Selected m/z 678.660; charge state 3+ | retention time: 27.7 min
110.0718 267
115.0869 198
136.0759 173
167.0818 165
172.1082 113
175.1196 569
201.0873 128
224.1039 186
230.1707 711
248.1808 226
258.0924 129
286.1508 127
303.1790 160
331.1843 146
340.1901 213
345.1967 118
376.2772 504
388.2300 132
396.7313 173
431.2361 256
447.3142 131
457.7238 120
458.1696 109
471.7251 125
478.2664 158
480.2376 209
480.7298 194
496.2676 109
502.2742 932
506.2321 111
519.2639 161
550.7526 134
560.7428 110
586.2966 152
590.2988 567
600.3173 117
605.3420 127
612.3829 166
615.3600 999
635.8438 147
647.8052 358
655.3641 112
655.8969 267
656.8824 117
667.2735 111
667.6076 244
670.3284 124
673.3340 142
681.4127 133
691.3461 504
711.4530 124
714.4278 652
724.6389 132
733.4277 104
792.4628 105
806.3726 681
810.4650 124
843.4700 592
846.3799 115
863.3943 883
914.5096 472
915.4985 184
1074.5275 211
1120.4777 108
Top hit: (tmt)-DSSATDGPC(cam)AEVLAQQR 0.99
Molecular formula: C79[13C]4H137N24[15N]O32S
Calculated monoisotopic mass: 2032.9687 Da
Intensity explained: 59%
Bonds covered: 15 of 16
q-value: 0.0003
Stretches of unproven order: none
Fragment annotation:
175.12: y1
303.18: y2
431.24: y3
502.27: y4
615.36: y5
714.43: y6
843.47: y7
914.51: y8
1074.53: y9
586.30: y10(2+)
345.20: b1
519.26: b3
590.30: b4
691.35: b5
806.37: b6
863.39: b7
1120.48: b9
286.15: y2-NH3
673.33: b5-H2O
201.09: internal AE
258.09: internal PC(cam)
458.17: internal PC(cam)AE
670.33: internal PC(cam)AEVL
230.17: whole tag

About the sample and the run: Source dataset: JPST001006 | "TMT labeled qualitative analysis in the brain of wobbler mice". Taxon: Mus musculus. Sample details: material: brain; tmt mix: wobbler and wild type; fraction: 12. The proteins underwent trypsin digestion. Spectra were acquired on Q Exactive.